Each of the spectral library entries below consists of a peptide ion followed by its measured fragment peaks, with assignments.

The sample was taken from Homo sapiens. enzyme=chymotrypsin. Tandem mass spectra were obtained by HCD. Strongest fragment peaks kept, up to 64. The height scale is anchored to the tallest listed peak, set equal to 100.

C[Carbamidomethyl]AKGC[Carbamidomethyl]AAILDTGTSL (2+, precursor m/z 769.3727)
129.103 6
136.076 5
143.118 6
173.093 4
182.082 12
189.088 6
201.124 5 y(2)-H2O
219.135 18 y(2)
265.155 4
295.166 5
329.147 4
357.142 9
359.194 7 y(4)-H2O
375.152 5 internal DTGT
416.696 10 b(8) 2+
444.174 6
460.242 7 y(5)-H2O
470.227 4
478.253 6 y(5)
488.233 6
530.751 9 b(10) 2+
557.258 6
575.269 7 y(6)-H2O
581.275 9 b(11) 2+
601.315 7
614.281 4
628.296 5
636.329 8
636.662 5
648.262 8 b(6)
670.342 5
672.330 8
672.832 13
688.353 7 y(7)-H2O
694.821 5 b(14)-H2O 2+
706.364 4 y(7)
719.299 26 b(7)
721.865 14
722.366 23
741.379 5
759.391 10
779.359 10
804.388 5 a(8)
832.383 45 b(8)
876.431 17
876.933 50
905.446 8
917.950 8
918.452 25
926.955 14
927.457 51 b(9)-H2O
945.467 24 b(9)
962.993 17
976.991 14
983.500 4
991.504 9
1005.000 18
1005.502 100
1048.046 5
1060.495 21 b(10)
1062.044 6
1161.542 7 b(11)
1218.565 6 b(12)
1273.594 9
ID confidence: 0.99

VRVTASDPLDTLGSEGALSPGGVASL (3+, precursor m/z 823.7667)
159.077 20 internal AS
173.129 18
178.315 31
201.124 12 y(2)-H2O
212.103 15 internal PGG
217.082 8 internal DT
219.134 92 y(2)
263.140 10
272.161 8 y(3)-H2O
283.177 26
290.172 16 y(3)
311.172 31 internal PGGV
326.172 23 internal DPL
329.183 8 internal GALS
354.215 12
363.167 8
370.210 10
382.210 33 internal PGGVA
398.205 23
400.221 10
409.210 9
413.726 15 b(8) 2+
451.232 20
469.242 35 internal PGGVAS
527.332 8 b(5)
527.782 13 b(10) 2+
556.275 8
569.301 37 b(11)-H2O 2+
578.306 48 b(11) 2+
582.327 29 y(7)-H2O
600.337 97 y(7)
614.364 11 b(6)
625.843 16 b(12)-H2O 2+
634.848 9 b(12) 2+
663.359 18 b(13) 2+
669.359 13 y(8)-H2O
687.370 39 y(8)
697.870 9 b(14)-H2O 2+
706.875 10 b(14) 2+
729.391 100 b(7)
762.391 11 b(15)-H2O 2+
783.221 8
790.903 12 b(16)-H2O 2+
799.908 18 b(16) 2+
826.425 14 b(17)-H2O 2+
835.426 24 b(17) 2+
891.968 10 b(18) 2+
912.445 10
926.476 17 b(19)-H2O 2+
928.511 9 y(11)
935.485 19 b(19) 2+
939.529 32 b(9)
1032.027 8 b(22)-H2O 2+
1041.034 9 b(22) 2+
1054.556 45 b(10)
1137.593 25 b(11)-H2O
1155.604 40 b(11)
1201.610 8 y(14)
1268.688 34 b(12)
1325.711 17 b(13)
1541.785 8 b(15)
1669.846 9 b(17)
1782.929 16 b(18)
1869.960 17 b(19)
ID confidence: 0.99